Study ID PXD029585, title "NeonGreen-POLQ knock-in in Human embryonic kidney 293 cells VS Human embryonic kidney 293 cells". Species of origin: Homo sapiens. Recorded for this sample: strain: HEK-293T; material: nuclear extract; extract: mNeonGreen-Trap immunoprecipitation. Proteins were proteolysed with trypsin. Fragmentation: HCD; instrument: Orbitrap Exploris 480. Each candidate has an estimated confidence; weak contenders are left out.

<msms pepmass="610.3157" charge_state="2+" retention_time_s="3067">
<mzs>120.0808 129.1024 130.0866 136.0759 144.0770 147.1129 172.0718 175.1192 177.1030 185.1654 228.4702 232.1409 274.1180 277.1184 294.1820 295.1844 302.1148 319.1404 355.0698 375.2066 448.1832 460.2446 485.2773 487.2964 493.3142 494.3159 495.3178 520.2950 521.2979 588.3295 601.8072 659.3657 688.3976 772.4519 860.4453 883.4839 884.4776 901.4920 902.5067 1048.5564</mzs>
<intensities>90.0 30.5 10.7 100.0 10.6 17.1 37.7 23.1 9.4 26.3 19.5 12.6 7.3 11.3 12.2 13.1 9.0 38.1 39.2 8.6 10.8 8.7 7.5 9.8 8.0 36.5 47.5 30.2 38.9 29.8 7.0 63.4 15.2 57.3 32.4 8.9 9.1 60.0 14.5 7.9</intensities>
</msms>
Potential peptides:
1. NGFELAGRPMK | high, 99%
Mods: none
Chemical formula: C53H86N16O15S
Calculated monoisotopic mass: 1218.6179 Da
Intensity explained: 49%
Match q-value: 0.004
Taxon: Homo sapiens
Cleavage: one end was not made by the enzyme
Ions assigned: Imm-F = 120.0808 | y(1)-H2O = 129.1024 | y(1)-NH3 = 130.0866 | a(2) = 144.0770 | y(1) = 147.1129 | b(2) = 172.0718 | int. FE = 277.1184 | b(3)-NH3 = 302.1148 | b(3) = 319.1404 | y(3) = 375.2066 | b(4) = 448.1832 | y(5) = 588.3295 | parent-NH3^2+ = 601.8072 | y(6) = 659.3657 | y(7) = 772.4519 | y(8)-H2O = 883.4839 | y(8) = 901.4920 | y(9) = 1048.5564